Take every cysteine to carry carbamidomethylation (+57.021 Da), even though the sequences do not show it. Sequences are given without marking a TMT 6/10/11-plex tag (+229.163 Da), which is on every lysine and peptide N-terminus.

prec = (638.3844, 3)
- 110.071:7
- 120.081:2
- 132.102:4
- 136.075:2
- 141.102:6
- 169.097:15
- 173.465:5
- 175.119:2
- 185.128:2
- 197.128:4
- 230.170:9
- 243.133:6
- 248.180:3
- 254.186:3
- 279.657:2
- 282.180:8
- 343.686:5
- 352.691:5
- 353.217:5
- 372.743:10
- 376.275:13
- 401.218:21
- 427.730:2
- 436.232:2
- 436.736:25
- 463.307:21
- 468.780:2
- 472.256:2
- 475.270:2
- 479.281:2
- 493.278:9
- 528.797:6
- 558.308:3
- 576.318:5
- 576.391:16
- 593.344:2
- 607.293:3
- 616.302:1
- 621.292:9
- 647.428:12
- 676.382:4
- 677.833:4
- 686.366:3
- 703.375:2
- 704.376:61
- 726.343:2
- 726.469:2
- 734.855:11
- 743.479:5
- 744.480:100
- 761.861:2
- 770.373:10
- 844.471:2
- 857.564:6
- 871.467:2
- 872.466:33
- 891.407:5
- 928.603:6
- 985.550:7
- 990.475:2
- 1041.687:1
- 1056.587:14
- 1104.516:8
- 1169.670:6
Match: ASSTQPAIALPALSK, 0.99
Elemental formula: C80[13C]8H151N19[15N]2O25
Calculated monoisotopic mass: 1912.1399 Da
Mass error: -4.5 ppm
Bond coverage: 11 of 14
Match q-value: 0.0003
Order not shown by the fragments: A1-S3, P6-A7
Peak assignments:
ion	m/z
y1 +K	376.275
y2 +S	463.307
y3 +L	576.391
y4 +A	647.428
y5 +P	744.480
y5^2+	372.743
y6 +L	857.564
y7 +A	928.603
y8 +I	1041.687
b3 +ASS	475.270
b4 +T	576.318
b5 +Q	704.376
b7 +PA	872.466
b8 +I	985.550
b9 +A	1056.587
b10 +L	1169.670
y5-H2O	726.469
b4-H2O	558.308
b5-H2O	686.366
a5	676.382
a7	844.471
PA-CO internal	141.102
PA internal	169.097
AI internal	185.128
PAI internal	282.180
PAIA internal	353.217
whole tag	230.170

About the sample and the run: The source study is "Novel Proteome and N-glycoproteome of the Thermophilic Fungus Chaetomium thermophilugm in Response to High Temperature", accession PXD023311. Species: Thermochaetoides thermophila. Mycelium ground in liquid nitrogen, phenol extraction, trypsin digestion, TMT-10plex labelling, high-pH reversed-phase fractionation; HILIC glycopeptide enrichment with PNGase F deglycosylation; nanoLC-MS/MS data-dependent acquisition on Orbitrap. Recorded for this sample: strain: CGMCC 3.17990; material: mycelium; medium: CCM medium; time: 3 days growth; temperature: 30, 50 and 55 °C mixed in one TMT set; fraction: 6. Digestion was done with trypsin. Instrument = Q Exactive Plus; fragmentation = HCD.